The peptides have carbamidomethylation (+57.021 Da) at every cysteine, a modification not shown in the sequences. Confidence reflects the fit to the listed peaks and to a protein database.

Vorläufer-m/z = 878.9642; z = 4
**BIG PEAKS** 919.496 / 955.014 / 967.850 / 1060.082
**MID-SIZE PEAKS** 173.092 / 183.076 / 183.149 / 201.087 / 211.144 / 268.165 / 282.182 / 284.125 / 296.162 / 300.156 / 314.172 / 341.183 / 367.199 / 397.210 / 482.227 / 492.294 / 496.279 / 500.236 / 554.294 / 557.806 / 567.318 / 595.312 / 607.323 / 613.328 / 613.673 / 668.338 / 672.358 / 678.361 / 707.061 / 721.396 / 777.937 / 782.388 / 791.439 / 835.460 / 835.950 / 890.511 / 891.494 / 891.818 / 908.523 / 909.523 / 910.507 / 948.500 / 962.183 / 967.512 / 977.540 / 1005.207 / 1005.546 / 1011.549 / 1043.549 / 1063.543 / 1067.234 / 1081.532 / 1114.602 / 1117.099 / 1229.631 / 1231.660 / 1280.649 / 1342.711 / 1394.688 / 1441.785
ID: EAIADLGGNPDKVNPLAPADLVIDHSVIADLFGR
Estimated confidence: 0.99
Modifications: none
Calculated mass: 3511.8311 Da
Matched intensity: 87%
Backbone bonds with an ion: 24 of 33
From protein: Aconitate hydratase A (acn, O53166)
Taxon: Mycobacterium tuberculosis
Stretches of unproven order: E1-A2, G8-N9, P10-V13, P18-A19, L31-R34
Annotated peaks:
492.29	y(4)
607.32	y(5)
678.36	y(6)
791.44	y(7)
890.51	y(8)
977.54	y(9)
1114.60	y(10)
557.81	y(10)++
1229.63	y(11)
1342.71	y(12)
1441.79	y(13)
721.40	y(13)++
777.94	y(14)++
835.46	y(15)++
919.50	y(17)++
955.01	y(18)++
1011.55	y(19)++
1060.08	y(20)++
707.06	y(20)+++
1117.10	y(21)++
891.49	y(25)+++
948.50	y(27)+++
967.51	y(28)+++
1005.21	y(29)+++
1043.55	y(30)+++
1067.23	y(31)+++
201.09	b(2)
314.17	b(3)
500.24	b(5)
613.33	b(6)
1280.65	b(13)
1394.69	b(14)
183.08	b(2)-H2O
296.16	b(3)-H2O
367.20	b(4)-H2O
482.23	b(5)-H2O
595.31	b(6)-H2O
173.09	a(2)
183.15	internal PL-CO
211.14	internal PL
282.18	internal PLA
284.13	internal PAD
300.16	internal IAD
341.18	internal PDK
397.21	internal PADL
496.28	internal PADLV
554.29	internal PDKVN
967.85	y(28)+++ 13C
1005.55	y(29)+++ 13C

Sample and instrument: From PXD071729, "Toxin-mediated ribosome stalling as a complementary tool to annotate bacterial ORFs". The sample was prepared from Mycobacterium tuberculosis H37Rv. Enzyme: trypsin. Instrument = Orbitrap Eclipse.